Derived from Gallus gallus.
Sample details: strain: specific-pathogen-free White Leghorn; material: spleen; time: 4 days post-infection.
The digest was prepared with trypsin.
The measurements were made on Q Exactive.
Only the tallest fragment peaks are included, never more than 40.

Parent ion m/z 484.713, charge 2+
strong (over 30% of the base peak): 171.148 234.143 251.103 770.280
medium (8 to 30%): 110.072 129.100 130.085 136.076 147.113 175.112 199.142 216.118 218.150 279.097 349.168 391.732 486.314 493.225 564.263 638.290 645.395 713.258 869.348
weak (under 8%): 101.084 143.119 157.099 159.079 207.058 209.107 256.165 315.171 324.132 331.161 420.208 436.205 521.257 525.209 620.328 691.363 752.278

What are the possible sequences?
VVGC[+45.9877]AGSDSK - 0.99

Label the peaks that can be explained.
130.085  y1-NH3
147.113  y1
157.099  internal-VG
171.148  a2
199.142  b2
234.143  y2
256.165  b3
331.161  y3-H2O
349.168  y3
436.205  y4
493.225  y5
564.263  y6
713.258  y7
770.280  y8
869.348  y9

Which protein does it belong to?
Prostaglandin reductase 1 (PTGR1, A0A8V0XV85), residues 218 to 227; number of other genes with the same peptide: 1.